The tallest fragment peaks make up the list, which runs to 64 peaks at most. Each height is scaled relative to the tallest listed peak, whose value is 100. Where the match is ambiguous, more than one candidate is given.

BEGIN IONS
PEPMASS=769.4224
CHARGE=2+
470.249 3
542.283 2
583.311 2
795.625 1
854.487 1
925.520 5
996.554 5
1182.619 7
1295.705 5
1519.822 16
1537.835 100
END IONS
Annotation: 470.249 (y4); 542.283 (b5); 583.311 (y11-NH3++); 854.487 (y7); 925.520 (y8); 996.554 (y9); 1182.619 (y11); 1295.705 (y12); 1537.835 (precursor)
Call: ELIGEAAGK[+86.0368]LHTGR - weak, 40%

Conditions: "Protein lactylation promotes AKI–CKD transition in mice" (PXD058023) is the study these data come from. Species: Mus musculus. Sample details: material: kidney. The protein sample was treated with trypsin for digestion. Analysis was carried out on timsTOF Pro. Note that fragments of known charge are reported as if singly charged.